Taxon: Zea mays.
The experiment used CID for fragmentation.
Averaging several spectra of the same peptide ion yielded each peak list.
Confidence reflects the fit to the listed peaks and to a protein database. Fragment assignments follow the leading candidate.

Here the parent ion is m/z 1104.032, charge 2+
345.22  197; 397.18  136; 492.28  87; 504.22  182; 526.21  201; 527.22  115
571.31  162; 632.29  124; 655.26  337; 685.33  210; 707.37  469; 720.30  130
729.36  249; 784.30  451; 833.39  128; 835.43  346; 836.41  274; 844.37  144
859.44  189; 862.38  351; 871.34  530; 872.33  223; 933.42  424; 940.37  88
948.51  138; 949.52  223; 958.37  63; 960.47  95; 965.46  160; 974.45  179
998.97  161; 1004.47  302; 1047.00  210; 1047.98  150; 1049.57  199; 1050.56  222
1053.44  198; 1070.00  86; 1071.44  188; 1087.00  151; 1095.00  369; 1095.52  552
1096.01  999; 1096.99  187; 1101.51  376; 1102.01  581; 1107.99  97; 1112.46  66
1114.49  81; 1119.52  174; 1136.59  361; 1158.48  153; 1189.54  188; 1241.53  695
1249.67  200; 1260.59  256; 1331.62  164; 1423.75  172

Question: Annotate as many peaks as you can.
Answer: 345.22 is y_3 +LGR, 492.28 is y_4 +F, 707.37 is y_6 +NT, 835.43 is y_7 +Q, 948.51 is y_8 +L, 1049.57 is y_9 +T, 1136.59 is y_10 +S, 1249.67 is y_11 +L, 1423.75 is y_13 +SS, 1047.00 is y_19^2+, 397.18 is b_4, 526.21 is b_5 +E, 655.26 is b_6 +E, 784.30 is b_7 +E, 871.34 is b_8 +S, 958.37 is b_9 +S, 1071.44 is b_10 +L, 1158.48 is b_11 +S, 940.37 is b_9-H2O, 1053.44 is b_10-H2O, 1241.53 is b_12-H2O, 1095.00 is parent-H2O^2+, 1095.52 is parent-NH3^2+, 527.22 is b_5 isotope, 872.33 is b_8 isotope, 1096.01 is parent-NH3^2+ isotope

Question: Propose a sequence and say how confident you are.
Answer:
1. NPNAEEESSLSTLQNTFLGR [99%]

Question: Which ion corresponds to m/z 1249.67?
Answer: It is y_11 at m/z 1249.67: the last 11 residues (LSTLQNTFLGR), charge 1+.

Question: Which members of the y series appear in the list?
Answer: y3, y4, y6, y7, y8, y9, y10, y11, y13 and y19.

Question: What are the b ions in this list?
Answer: b4, b5, b6, b7, b8, b9, b10 and b11.